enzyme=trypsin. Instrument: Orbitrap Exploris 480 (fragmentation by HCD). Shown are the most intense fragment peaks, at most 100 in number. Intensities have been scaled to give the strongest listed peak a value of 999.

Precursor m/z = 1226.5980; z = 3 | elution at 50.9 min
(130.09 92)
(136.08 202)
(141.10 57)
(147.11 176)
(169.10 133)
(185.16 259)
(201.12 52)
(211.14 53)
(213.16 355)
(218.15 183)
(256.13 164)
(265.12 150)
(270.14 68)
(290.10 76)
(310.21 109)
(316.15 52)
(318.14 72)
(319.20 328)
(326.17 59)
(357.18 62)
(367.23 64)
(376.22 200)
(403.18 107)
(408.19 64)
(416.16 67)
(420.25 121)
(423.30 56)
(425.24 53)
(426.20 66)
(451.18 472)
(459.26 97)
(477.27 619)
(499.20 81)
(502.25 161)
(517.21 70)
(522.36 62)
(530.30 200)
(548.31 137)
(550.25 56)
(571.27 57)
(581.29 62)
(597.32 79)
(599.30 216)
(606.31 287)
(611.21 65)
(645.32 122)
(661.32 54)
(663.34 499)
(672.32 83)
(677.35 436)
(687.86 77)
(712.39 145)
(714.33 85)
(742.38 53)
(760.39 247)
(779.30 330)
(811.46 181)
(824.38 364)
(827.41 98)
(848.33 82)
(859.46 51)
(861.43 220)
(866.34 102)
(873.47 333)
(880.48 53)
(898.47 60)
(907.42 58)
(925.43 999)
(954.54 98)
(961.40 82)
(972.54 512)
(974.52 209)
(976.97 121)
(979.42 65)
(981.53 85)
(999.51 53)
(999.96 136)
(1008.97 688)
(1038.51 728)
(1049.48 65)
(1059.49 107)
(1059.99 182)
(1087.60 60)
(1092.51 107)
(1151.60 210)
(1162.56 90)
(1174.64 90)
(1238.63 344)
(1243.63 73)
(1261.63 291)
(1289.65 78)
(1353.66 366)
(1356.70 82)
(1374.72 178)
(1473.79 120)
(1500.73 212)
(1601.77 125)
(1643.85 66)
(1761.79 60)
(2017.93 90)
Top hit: LVYTADPIVSSDIVSTPASC(cam)TFDSLLTM(ox)AEGTTAK, probability 99%
Modified residues: carbamidomethylation on C20 and oxidation on M28
Mass error: -0.5 ppm
Share of listed intensity explained: 82%
Bonds covered: 28 of 34
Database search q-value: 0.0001
Organism: Streptomyces albidoflavus
Precursor neutral mass: 3676.772 Da
Order not fixed by the main ion series: L1-V2, S10-D12, P17-S19, E30-G31
Peak assignments: y1-NH3 at 130.09, imm. Y at 136.08, int PA-CO at 141.10, y1 at 147.11, int PA at 169.10, a2 at 185.16, y2-NH3 at 201.12, int PI at 211.14, b2 at 213.16, y2 at 218.15, int PAS at 256.13, int YT at 265.12, int TPA at 270.14, int SSD at 290.10, int PIV at 310.21, int SDI at 316.15, y3 at 319.20, int DPI at 326.17, int STPA at 357.18, b3 at 376.22, int SSDI at 403.18, int PASC(cam) at 416.16, y4 at 420.25, int DPIV at 425.24, int YTAD at 451.18, b4-H2O at 459.26, b4 at 477.27, int PASC(cam)T at 517.21, b5-H2O at 530.30, b5 at 548.31, int PIVSSD at 599.30, y6 at 606.31, b6-H2O at 645.32, b6 at 663.34, y7 at 677.35, b7-H2O at 742.38, b7 at 760.39, y8 at 824.38, y9-CH4SO at 861.43, b8 at 873.47, y9-H2O at 907.42, y9 at 925.43, b9-H2O at 954.54, b9 at 972.54, y10-CH4SO at 974.52, y19-CH4SO^2 at 976.97, y19-H2O^2 at 999.96, y19^2 at 1008.97, y10 at 1038.51, y20^2 at 1059.49, y20^2 M+1 at 1059.99, y11-CH4SO at 1087.60, y11 at 1151.60, y12-CH4SO at 1174.64, y12 at 1238.63, b12-H2O at 1243.63, b12 at 1261.63, y13-CH4SO at 1289.65, y13 at 1353.66, b13-H2O at 1356.70, b13 at 1374.72, b14 at 1473.79, y14 at 1500.73, y15 at 1601.77, b16-H2O at 1643.85, y16 at 1761.79